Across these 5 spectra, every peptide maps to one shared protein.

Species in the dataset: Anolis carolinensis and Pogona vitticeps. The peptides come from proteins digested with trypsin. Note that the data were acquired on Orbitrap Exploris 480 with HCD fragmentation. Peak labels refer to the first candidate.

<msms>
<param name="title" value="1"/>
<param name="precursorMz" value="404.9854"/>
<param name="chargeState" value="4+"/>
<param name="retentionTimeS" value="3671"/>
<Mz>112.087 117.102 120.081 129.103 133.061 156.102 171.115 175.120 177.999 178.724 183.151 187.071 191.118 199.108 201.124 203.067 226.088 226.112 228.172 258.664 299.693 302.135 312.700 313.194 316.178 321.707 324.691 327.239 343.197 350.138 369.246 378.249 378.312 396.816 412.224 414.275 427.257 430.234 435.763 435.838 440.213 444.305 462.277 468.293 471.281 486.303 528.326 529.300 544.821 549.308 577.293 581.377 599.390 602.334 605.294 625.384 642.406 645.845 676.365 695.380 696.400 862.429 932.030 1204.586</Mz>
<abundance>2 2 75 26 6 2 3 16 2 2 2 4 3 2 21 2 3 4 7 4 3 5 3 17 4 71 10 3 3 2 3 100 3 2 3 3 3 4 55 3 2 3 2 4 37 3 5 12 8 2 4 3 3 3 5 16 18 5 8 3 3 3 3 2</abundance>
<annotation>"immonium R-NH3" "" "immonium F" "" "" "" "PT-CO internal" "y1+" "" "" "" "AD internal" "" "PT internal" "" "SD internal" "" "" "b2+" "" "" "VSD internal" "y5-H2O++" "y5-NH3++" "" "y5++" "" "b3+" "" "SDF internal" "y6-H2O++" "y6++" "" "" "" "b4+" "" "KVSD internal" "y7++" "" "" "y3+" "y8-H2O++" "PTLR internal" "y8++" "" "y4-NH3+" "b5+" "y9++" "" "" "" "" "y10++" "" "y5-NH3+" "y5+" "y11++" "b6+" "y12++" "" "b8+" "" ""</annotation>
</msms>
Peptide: VKVSDFADIPTLRR, probability 99%

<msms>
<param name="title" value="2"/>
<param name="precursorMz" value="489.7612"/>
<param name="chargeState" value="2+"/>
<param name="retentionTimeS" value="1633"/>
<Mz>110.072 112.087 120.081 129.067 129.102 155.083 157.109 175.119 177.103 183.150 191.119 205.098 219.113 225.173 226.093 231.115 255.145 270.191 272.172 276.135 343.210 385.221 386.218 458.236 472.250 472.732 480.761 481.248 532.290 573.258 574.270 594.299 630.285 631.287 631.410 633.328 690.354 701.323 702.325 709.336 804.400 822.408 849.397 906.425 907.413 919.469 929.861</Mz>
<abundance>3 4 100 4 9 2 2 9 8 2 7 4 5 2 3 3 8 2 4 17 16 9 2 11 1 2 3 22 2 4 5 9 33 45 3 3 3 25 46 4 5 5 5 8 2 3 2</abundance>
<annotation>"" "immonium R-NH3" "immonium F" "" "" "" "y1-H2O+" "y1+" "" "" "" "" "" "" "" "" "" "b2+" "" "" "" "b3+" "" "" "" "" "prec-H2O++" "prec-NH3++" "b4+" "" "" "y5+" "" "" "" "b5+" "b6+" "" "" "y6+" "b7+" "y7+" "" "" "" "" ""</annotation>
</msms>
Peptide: RIDFTGNR, probability 99%

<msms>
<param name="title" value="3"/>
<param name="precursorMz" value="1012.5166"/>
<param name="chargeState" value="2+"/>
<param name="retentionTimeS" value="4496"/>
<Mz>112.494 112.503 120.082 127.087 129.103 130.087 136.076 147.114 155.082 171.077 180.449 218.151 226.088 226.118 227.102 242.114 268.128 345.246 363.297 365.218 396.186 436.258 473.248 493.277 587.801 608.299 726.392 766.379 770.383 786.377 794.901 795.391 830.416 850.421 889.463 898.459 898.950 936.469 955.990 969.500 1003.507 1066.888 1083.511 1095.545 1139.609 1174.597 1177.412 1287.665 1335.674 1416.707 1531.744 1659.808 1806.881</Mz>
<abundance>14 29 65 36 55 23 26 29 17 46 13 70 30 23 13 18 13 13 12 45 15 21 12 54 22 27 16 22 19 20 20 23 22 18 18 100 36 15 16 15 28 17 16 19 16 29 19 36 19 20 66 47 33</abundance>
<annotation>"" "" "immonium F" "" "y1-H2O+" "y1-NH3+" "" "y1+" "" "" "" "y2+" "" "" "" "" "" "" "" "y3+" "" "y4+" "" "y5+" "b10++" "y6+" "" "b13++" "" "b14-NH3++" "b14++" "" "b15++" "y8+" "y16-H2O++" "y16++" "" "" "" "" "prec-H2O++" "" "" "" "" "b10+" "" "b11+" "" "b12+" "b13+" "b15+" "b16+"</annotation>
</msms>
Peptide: IDFTGNRIQEIEDGAFAK, probability 99%

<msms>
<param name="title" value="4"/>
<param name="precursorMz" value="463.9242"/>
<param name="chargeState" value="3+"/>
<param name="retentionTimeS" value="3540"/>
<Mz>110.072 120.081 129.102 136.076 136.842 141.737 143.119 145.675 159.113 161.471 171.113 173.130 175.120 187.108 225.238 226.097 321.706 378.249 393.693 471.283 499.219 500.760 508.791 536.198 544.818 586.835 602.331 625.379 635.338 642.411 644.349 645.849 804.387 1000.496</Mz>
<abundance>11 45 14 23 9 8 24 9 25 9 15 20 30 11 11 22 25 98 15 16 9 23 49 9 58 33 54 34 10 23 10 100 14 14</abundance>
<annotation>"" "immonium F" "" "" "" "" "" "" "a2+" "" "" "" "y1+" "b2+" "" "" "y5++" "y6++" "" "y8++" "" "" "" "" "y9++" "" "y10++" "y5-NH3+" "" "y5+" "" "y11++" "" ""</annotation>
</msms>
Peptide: VSDFADIPTLRR, probability 99%

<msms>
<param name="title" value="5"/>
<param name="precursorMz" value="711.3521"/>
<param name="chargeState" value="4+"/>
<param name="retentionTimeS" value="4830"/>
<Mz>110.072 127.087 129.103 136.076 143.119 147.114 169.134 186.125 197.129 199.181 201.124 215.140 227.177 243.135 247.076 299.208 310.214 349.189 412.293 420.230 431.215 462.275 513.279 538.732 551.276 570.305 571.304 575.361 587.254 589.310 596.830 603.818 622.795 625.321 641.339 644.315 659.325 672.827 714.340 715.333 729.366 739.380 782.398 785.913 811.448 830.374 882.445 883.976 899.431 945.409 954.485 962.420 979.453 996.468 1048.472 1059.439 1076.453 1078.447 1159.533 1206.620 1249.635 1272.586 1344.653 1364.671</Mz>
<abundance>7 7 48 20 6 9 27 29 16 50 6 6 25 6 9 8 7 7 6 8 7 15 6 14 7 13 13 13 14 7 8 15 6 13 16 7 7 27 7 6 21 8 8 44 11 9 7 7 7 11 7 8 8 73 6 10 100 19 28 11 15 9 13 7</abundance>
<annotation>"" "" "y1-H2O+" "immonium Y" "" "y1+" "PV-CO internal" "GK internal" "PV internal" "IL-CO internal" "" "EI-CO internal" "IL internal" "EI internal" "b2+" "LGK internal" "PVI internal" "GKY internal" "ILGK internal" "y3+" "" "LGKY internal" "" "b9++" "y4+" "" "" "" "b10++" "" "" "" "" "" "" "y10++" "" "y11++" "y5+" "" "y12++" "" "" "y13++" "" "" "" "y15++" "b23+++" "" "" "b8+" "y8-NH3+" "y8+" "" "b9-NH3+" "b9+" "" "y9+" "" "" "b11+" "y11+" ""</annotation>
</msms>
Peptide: MDEIRMEGNPVILGKYPNAYMC[Carbamidomethyl]LK, probability 99%

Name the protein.
Mimecan (OGN, A0A6J0UNM0, Pogona vitticeps).

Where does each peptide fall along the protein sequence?
VKVSDFADIPTLRR (142-155), VSDFADIPTLRR (144-155), RIDFTGNR (155-162), IDFTGNRIQEIEDGAFAK (156-173), MDEIRMEGNPVILGKYPNAYMCLK (276-299).

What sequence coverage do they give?
The covered part amounts to 56 of 307 residues (18%).